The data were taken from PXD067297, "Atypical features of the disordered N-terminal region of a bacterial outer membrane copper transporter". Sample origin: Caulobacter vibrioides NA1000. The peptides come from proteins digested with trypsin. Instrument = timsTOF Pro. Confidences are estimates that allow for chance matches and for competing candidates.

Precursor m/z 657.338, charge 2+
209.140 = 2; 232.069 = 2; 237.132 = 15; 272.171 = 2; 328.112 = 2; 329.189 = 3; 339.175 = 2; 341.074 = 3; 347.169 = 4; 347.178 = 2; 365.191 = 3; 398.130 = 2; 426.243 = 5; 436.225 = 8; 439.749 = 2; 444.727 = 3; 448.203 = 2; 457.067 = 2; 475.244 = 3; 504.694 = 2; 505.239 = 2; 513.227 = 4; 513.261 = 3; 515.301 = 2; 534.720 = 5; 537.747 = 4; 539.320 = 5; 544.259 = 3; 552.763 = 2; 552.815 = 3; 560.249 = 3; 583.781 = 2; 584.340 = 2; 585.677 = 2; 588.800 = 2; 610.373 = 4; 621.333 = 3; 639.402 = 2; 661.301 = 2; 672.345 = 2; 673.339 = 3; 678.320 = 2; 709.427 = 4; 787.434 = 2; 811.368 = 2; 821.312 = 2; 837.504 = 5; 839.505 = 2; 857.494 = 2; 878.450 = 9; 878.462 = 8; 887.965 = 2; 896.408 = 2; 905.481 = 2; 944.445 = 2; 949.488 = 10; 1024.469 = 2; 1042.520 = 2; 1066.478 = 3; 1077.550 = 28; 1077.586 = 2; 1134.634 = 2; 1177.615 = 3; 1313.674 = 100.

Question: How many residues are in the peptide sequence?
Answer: It contains 11 residues.

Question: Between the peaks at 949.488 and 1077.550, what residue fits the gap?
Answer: A residue mass of 128.059, that of glutamine (Q), matches the observed gap of 128.062.

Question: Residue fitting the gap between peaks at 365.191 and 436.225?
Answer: Taking the difference yields 71.034, in agreement with alanine (A), residue mass 71.037.

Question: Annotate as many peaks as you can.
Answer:
y2+: 272.171
y7+: 878.450
y8+: 949.488
y8++: 475.244
y9+: 1077.550
y10++: 588.800
b2+: 237.132
b3+: 365.191
b4+: 436.225
b9+: 1042.520
b3-H2O+: 347.178
a2+: 209.140
parent+: 1313.674
int(AQF): 347.169

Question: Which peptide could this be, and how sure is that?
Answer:
- HVQAPYAQFPR, probability 98%

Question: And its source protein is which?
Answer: 3-amino-5-hydroxybenzoic acid synthase family (CCNA_03726, A0A0H3CCY7), residues 335 to 345.